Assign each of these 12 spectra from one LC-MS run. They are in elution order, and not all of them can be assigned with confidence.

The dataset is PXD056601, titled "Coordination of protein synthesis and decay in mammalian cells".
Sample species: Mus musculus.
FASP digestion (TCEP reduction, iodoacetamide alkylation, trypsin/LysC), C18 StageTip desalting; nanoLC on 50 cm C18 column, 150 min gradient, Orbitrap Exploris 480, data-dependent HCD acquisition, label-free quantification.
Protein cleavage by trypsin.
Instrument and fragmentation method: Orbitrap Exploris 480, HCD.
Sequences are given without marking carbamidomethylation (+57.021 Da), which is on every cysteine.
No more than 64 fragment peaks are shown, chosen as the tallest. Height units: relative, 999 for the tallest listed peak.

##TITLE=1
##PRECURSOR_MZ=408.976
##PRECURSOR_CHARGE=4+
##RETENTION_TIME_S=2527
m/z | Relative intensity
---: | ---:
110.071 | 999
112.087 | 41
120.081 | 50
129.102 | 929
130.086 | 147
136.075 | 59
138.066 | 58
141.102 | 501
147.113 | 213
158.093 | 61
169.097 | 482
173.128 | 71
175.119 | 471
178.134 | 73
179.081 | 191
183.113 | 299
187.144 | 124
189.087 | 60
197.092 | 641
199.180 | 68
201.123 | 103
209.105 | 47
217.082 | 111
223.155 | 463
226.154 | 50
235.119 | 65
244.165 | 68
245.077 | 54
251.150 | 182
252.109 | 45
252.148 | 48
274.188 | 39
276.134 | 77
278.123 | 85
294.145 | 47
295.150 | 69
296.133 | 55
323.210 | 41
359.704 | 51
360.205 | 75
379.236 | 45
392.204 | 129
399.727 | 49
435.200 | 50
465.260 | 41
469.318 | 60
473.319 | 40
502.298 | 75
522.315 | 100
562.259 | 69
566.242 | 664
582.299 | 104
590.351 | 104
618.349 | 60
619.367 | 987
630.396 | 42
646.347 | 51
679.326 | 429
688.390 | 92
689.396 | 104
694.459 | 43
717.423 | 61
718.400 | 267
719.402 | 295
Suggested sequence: EVLKSEETSKNQIK [fairly high, 90%]
Mods: none; Chemical formula: C69H121N19O26; Source protein: Ubiquitin-conjugating enzyme E2 K (Ube2k, P61087)
Ions assigned:
129.102: y1-H2O
147.113: y1
130.086: y1-NH3
582.299: y10++
201.123: a2
502.298: y4
717.423: y6
646.347: y11++
630.396: y5
465.260: y8-H2O++

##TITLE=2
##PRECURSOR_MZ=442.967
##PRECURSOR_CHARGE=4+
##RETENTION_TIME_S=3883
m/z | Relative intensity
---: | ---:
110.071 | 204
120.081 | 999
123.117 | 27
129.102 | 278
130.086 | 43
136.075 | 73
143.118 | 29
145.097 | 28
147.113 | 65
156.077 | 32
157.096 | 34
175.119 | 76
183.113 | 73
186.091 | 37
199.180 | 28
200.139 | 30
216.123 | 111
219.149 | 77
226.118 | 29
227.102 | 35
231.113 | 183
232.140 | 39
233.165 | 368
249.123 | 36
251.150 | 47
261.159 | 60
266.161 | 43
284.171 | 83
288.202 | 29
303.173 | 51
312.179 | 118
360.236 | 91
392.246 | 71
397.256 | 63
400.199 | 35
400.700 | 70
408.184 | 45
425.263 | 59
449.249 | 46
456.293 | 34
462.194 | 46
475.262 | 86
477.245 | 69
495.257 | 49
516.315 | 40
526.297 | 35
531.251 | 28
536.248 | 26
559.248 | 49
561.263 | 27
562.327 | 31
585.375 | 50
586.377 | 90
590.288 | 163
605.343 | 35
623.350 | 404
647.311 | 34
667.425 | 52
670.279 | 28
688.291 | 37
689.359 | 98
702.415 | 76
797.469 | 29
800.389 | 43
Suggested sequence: EFEDKGFVQVDDGRK [fairly high, 90%]
Mods: none; Chemical formula: C77H117N21O27; Source protein: Arginine--tRNA ligase, cytoplasmic (Rars1, Q9D0I9)
Ions assigned:
120.081: imm(F)
129.102: y1-H2O
590.288: y5
689.359: y6
360.236: y3
475.262: y4
400.700: y7-NH3++
147.113: y1
800.389: y7-NH3
130.086: y1-NH3
688.291: b6-H2O
249.123: a2

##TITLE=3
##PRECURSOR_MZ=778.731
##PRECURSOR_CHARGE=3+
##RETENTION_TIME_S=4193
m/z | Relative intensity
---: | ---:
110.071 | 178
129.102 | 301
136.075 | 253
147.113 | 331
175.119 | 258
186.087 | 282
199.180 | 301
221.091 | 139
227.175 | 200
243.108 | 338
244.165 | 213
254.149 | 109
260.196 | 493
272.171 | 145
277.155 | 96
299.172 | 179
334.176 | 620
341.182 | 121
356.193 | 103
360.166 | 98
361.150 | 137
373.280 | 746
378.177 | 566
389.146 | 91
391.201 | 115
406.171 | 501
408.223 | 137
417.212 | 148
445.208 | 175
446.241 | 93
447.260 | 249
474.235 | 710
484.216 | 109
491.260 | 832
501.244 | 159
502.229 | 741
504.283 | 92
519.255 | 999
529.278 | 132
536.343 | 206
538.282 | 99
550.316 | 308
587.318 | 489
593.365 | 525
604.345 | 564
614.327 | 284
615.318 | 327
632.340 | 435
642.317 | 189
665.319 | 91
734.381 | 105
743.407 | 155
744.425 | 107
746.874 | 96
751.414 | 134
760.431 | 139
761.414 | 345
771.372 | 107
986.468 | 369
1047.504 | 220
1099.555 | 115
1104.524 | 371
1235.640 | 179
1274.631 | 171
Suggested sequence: IIVNSHSPASSAAISQQDFHPK [fairly high, 90%]
Mods: none; Chemical formula: C102H160N30O33; Source protein: Ubiquitin carboxyl-terminal hydrolase 24 (Usp24, B1AY13)
Ions assigned:
986.468: y8
147.113: y1
129.102: y1-H2O
199.180: a2
244.165: y2
227.175: b2
1235.640: b13
110.071: imm(H)
751.414: b7
1099.555: y9
771.372: y6
734.381: b7-NH3
538.282: b11-H2O++

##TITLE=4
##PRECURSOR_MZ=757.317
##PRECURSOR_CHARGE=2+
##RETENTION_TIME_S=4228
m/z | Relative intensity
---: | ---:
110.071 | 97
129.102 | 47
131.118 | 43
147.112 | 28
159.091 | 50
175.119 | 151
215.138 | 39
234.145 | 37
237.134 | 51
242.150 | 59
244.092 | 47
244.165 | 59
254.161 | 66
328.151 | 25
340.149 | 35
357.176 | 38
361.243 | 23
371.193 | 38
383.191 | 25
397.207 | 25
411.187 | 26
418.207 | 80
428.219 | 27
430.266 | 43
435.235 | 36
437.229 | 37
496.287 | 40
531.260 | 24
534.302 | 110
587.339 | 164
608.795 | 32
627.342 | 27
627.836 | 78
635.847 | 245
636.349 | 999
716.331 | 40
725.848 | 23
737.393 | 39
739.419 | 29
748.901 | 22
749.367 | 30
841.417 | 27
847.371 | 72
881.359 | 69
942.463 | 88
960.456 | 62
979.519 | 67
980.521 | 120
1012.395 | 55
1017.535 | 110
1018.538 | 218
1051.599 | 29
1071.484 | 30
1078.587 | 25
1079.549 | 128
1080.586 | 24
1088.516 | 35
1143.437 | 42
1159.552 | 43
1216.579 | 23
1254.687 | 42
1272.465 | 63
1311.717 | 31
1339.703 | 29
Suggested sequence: LQEMMGTMCQER [fairly high, 90%]
Mods: only the fixed ones; Chemical formula: C58H100N18O21S4; Source protein: tRNA N6-adenosine threonylcarbamoyltransferase (Osgep, Q8BWU5)
Ions assigned:
175.119: y1
881.359: y7
242.150: b2
1012.395: y8
1143.437: y9
371.193: b3
Another precursor seems to contribute: LEPRPSVAEVPYR/2 at m/z 756.91, with y3 435.235, b4 496.287, y4 534.302, b9 979.519, y9 1017.535, b10 1078.587

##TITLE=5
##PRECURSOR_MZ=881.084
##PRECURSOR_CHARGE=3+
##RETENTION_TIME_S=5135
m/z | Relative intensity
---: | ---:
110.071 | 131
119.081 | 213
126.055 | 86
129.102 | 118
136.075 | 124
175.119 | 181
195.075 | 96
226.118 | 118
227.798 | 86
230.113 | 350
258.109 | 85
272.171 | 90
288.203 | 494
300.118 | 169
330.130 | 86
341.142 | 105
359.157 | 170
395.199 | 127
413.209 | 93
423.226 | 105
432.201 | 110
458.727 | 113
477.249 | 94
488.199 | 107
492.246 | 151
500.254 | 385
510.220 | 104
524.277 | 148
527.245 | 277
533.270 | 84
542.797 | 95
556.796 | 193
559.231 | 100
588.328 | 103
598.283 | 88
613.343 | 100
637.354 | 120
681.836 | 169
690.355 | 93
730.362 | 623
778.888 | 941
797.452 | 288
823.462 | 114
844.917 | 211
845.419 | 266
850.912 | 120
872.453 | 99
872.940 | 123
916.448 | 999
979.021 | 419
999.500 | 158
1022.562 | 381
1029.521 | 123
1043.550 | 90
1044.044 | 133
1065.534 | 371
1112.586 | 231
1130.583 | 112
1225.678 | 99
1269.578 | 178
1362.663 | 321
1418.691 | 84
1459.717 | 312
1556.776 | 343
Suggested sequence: TQEEAPSDLNPPPAEPEEHLGDLR [fairly high, 90%]
Mods: none; Chemical formula: C112H173N31O43; Source protein: EH domain-binding protein 1-like protein 1 (Ehbp1l1, Q99MS7)
Ions assigned:
778.888: y14++
730.362: y13++
288.203: y2
1065.534: y9
230.113: b2
1556.776: y14
1362.663: y12
1459.717: y13
527.245: internal-PSDLN
175.119: y1
359.157: b3
300.118: internal-PSD
681.836: y12++
492.246: internal-PPPAE
110.071: imm(H)
488.199: b4
341.142: b3-H2O
559.231: b5
330.130: internal-EEA
533.270: y9++

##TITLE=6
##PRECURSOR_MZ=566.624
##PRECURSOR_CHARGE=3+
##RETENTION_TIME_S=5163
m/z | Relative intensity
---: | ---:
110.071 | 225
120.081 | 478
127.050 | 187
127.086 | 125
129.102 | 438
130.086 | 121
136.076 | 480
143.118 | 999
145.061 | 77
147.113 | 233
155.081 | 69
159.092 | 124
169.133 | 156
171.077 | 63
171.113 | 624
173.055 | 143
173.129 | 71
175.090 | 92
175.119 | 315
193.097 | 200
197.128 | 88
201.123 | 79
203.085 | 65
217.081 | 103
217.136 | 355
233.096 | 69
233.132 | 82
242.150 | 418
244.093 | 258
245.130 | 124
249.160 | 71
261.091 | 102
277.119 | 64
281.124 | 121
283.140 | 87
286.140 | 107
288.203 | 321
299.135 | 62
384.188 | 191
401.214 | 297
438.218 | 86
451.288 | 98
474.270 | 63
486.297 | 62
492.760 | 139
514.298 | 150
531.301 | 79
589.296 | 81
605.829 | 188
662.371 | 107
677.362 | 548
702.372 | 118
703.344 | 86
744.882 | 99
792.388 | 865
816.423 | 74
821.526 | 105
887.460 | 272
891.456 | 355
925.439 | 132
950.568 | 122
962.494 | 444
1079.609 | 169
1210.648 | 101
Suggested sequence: GDAMIMEETGKIFKK [high, 99%]
Mods: none; Chemical formula: C74H124N18O23S2; Source protein: Proliferation-associated protein 2G4 (Pa2g4, P50580)
Ions assigned:
120.081: imm(F)
129.102: y1-H2O
244.093: b3
147.113: y1
605.829: y10++
1079.609: y9
173.055: b2
950.568: y8
130.086: y1-NH3
662.371: y11++
821.526: y7
1210.648: y10
531.301: y9-H2O++
145.061: a2
Another precursor seems to contribute: GIAVDYLPER/2 at m/z 566.80, with b2 171.113, y1 175.119, b3 242.150, y3 401.214, y4 514.298, y5 677.362, y6 792.388, y7 891.456, y8 962.494

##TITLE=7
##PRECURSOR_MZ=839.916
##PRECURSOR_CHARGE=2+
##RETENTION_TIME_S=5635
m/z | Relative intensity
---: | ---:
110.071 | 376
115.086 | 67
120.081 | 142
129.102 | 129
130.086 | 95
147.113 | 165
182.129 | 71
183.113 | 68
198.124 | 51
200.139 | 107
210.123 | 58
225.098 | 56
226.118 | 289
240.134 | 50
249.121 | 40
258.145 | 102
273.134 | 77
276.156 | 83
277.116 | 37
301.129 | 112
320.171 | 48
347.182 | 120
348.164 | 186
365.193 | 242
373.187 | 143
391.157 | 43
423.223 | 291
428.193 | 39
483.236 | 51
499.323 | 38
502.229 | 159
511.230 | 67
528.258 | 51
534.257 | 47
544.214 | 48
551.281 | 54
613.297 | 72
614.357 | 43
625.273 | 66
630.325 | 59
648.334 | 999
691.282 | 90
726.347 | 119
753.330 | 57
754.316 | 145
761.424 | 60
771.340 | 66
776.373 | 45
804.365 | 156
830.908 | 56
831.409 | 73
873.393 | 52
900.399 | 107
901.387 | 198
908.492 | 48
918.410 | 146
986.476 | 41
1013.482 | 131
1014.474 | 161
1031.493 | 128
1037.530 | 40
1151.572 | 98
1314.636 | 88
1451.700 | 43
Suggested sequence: QVHYNEFIPQFEK [high, 99%]
Mods: none; Chemical formula: C79H111N19O22; Source protein: Tubulin--tyrosine ligase-like protein 12 (Ttll12, Q3UDE2)
Ions assigned:
648.334: y5
110.071: imm(H)
423.223: y3
226.118: internal-PQ
365.193: b3
901.387: b7-NH3
348.164: b3-NH3
147.113: y1
1014.474: b8-NH3
502.229: internal-PQFE
918.410: b7
754.316: b6-NH3
373.187: internal-PQF
120.081: imm(F)
1013.482: b8-H2O
129.102: y1-H2O
1031.493: b8
347.182: b3-H2O
726.347: y11++
301.129: internal-HY
900.399: b7-H2O
200.139: a2
258.145: y2-H2O
1151.572: y9
130.086: y1-NH3
1314.636: y10
276.156: y2
273.134: internal-HY-CO
831.409: precursor-NH3++
511.230: b4-NH3
625.273: b5-NH3
771.340: b6
761.424: y6
630.325: y5-H2O
210.123: b2-H2O
753.330: b6-H2O
830.908: precursor-H2O++
551.281: y4
528.258: b4
198.124: internal-PQ-CO
544.214: internal-HYNE
908.492: y7
534.257: y4-NH3
1451.700: y11
249.121: internal-EF-CO
1037.530: y8
277.116: internal-EF

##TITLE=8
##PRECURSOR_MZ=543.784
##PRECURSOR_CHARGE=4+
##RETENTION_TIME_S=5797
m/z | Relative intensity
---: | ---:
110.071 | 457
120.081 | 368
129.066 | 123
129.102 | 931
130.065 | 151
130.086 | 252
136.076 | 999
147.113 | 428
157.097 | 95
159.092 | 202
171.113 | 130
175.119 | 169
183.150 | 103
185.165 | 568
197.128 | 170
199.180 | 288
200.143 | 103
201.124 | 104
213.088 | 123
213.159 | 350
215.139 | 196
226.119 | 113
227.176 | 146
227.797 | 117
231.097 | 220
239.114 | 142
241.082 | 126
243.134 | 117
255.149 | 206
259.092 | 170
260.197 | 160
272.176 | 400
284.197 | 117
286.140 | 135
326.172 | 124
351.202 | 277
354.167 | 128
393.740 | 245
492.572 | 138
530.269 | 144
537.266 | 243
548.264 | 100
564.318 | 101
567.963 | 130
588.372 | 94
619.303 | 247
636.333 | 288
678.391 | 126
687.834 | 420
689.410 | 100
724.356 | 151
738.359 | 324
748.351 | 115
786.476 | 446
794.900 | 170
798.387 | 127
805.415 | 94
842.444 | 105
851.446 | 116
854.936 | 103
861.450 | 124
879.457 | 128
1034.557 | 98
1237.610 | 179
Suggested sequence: EEIVLLTHGDSVDKVADGFK [high, 99%]
Mods: none; Chemical formula: C96H154N24O33; Source protein: GMP synthase [glutamine-hydrolyzing] (Gmps, Q3THK7)
Ions assigned:
129.102: y1-H2O
110.071: imm(H)
147.113: y1
687.834: y13++
120.081: imm(F)
738.359: y14++
636.333: y6
351.202: y3
130.086: y1-NH3
619.303: y12++
537.266: y5
231.097: a2
1237.610: y12
259.092: b2
794.900: y15++
530.269: y15+++
492.572: y14+++
286.140: internal-VAD
567.963: y16+++
354.167: b3-H2O
879.457: y8
241.082: b2-H2O
861.450: y8-H2O
851.446: y16++
842.444: y16-H2O++

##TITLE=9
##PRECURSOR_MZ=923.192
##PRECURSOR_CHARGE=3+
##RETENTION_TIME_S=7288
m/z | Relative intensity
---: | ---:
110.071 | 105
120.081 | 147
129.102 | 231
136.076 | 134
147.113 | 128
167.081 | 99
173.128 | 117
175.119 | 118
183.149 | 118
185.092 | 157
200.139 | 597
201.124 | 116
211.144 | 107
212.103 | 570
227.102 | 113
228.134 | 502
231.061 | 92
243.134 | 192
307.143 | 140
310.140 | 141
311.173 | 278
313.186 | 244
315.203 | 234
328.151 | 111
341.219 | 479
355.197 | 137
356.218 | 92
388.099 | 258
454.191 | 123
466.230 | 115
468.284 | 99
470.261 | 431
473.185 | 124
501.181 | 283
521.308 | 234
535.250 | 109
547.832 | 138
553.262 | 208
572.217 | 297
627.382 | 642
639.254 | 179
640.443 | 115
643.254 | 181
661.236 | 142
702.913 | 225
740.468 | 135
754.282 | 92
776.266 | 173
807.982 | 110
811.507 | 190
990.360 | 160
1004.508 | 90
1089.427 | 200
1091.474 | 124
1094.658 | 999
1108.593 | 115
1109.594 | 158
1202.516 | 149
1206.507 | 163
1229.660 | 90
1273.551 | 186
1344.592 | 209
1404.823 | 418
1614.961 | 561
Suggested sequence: NLLEISGPETVPLPNVPSVALPSKPAK [fairly high, 90%]
Mods: none; Chemical formula: C126H211N31O38; Source protein: Charged multivesicular body protein 4b (Chmp4b, Q9D8B3)
Ions assigned:
1094.658: y11
627.382: y6
200.139: a2
212.103: internal-PN
1614.961: y16
228.134: b2
341.219: b3
470.261: b4
1404.823: y14
311.173: internal-PNV
313.186: internal-PSK
521.308: internal-PLPNV
315.203: y3
129.102: y1-H2O
702.913: y14++
243.134: internal-LE
811.507: y8
185.092: internal-PS
310.140: internal-PET-H2O
547.832: y11++
355.197: internal-ISGP
740.468: y7
147.113: y1
183.149: internal-PL-CO
201.124: y2-NH3
227.102: internal-PE
328.151: internal-PET
807.982: y16++
211.144: internal-PL
468.284: internal-PSVAL
167.081: internal-PS-H2O
356.218: internal-LLE

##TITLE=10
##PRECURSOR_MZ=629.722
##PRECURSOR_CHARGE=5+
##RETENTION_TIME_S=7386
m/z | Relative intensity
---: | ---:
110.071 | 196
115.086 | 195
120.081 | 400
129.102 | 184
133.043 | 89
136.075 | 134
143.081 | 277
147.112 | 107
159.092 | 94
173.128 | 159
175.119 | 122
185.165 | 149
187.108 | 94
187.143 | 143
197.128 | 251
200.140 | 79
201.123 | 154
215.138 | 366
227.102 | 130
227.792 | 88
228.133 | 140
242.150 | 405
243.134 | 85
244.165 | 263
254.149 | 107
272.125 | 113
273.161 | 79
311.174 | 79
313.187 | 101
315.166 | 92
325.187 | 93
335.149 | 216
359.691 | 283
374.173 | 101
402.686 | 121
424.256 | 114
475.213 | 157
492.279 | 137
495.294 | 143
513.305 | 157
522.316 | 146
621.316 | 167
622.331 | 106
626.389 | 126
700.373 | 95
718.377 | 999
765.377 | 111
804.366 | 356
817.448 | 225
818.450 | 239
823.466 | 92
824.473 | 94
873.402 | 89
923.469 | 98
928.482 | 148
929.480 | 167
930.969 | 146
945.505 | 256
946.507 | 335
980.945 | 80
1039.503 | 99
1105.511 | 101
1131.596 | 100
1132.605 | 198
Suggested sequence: EILVGDVGATITDPFKHFVGMLPEKDCR [low, 60%]
Ions assigned:
120.081: imm(F)
215.138: a2
804.366: y6
335.149: y2
110.071: imm(H)
930.969: y15++
175.119: y1
402.686: y6++
1105.511: y9
133.043: imm(C(cam))
243.134: b2

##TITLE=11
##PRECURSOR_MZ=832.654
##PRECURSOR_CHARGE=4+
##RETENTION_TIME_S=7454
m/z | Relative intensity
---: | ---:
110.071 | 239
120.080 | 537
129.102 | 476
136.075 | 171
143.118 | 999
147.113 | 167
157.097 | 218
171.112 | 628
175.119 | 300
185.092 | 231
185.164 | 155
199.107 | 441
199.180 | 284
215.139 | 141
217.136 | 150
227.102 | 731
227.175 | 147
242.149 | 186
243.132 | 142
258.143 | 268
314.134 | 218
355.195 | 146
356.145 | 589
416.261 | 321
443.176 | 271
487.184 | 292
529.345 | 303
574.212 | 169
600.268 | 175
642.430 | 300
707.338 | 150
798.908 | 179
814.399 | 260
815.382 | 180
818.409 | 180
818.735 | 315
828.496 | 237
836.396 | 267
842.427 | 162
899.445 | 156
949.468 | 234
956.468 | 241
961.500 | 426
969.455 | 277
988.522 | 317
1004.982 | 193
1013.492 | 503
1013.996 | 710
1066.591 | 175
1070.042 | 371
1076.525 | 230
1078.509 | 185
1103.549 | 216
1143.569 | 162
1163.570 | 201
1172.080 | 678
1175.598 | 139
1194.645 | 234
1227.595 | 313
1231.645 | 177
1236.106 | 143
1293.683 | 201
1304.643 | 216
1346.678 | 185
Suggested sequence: AVSPEEMLQGFLNNNSHLDKDCGELILQR [high, 99%]
Mods: only the fixed ones; Chemical formula: C141H227N41O48S2; Source protein: Serine hydrolase-like protein (Serhl, Q9EPB5)
Ions assigned:
143.118: a2
227.102: internal-PE
1013.996: y17++ isotope
1172.080: y20++
171.112: b2
356.145: internal-PEE
120.080: imm(F)
1013.492: y17++
199.107: internal-PE-CO
1070.042: y18++
416.261: y3
988.522: y8
1227.595: y21-NH3++
529.345: y4
175.119: y1
642.430: y5
487.184: internal-PEEM
199.180: internal-LI-CO
443.176: internal-SPEE
258.143: b3
956.468: y16++
110.071: imm(H)
828.496: y7
185.092: internal-SP
157.097: internal-SP-CO
314.134: internal-SPE
1103.549: y9
1163.570: y20-NH3++
1004.982: y17-NH3++
242.149: internal-LQ
1346.678: y11
798.908: y13++
1231.645: y10
600.268: internal-PEEML
842.427: y14++
1143.569: y19++
899.445: y15++
227.175: internal-LI
355.195: b4
1236.106: y21++
243.132: internal-EL
215.139: internal-EL-CO

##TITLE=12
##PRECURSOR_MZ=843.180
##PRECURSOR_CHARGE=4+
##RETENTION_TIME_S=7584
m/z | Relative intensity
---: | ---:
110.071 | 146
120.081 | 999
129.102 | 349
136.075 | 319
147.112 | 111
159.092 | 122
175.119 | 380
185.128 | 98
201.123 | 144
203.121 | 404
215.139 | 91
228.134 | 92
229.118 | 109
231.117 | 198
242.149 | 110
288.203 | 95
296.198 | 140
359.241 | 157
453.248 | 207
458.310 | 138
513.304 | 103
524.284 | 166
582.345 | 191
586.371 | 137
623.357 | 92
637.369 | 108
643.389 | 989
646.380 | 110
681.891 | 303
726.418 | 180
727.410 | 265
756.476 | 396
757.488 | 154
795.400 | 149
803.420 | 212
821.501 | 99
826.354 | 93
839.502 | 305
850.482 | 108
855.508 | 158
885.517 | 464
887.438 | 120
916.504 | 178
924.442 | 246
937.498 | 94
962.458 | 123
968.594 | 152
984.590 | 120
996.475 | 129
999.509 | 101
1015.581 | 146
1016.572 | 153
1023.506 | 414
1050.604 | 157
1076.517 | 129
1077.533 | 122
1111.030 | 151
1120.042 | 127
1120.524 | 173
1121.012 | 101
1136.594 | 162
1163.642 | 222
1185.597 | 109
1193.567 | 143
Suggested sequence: MVYDMENGKFPVRLENIDSFVELGQVALR [fairly high, 90%]
Mods: none; Chemical formula: C150H237N39O45S2; Source protein: Nicastrin (Ncstn, P57716)
Ions assigned:
120.081: imm(F)
643.389: y6
885.517: y8
203.121: a2
756.476: y7
175.119: y1
136.075: imm(Y)
231.117: b2
359.241: y3
1111.030: b19-H2O++
201.123: internal-ID-CO
1193.567: b20++
458.310: y4
586.371: y5
1076.517: b18++
1120.042: b19++
962.458: b16++
984.590: y9
229.118: internal-ID
185.128: internal-AL
288.203: y2
228.134: internal-NI